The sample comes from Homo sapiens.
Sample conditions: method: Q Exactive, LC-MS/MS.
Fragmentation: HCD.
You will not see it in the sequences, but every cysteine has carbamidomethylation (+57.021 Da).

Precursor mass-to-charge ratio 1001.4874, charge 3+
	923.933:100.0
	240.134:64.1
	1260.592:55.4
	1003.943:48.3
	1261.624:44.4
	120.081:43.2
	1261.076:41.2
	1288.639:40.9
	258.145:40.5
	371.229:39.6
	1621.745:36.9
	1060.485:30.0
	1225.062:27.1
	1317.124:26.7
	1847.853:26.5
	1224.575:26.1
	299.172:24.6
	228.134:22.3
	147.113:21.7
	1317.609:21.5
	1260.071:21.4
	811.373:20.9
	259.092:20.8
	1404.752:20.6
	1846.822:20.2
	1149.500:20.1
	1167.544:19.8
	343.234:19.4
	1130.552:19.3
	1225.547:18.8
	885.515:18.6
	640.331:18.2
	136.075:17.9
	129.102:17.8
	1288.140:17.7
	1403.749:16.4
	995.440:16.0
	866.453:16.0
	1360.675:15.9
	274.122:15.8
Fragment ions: 1149.500 [y10] | 1621.745 [y14] | 811.373 [y14(2+)] | 1846.822 [y17 +PGA] | 923.933 [y17(2+)] | 1003.943 [y18(2+) +C] | 1060.485 [y19(2+) +I] | 1260.071 [y23(2+)] | 258.145 [b3 +GTV] | 371.229 [b4 +L] | 995.440 [y18-NH3(2+)] | 240.134 [b3-H2O] | 866.453 [b9-NH3] | 343.234 [a4] | 274.122 [internal IC] | 120.081 [Imm-F]
Candidate: GTVLLADNVICPGAPDFLAHVRGSSCFE (fairly high, 90%)
Modified residues: only the fixed ones
Chemical formula: C131H204N36O41S2
Precursor mass error: -0.7 ppm
Share of listed intensity explained: 48%
Cleavages seen: 8 of 27
Protein match: Catechol O-methyltransferase (COMT, P21964)
Position in protein: 213-240
Protein's organism: Homo sapiens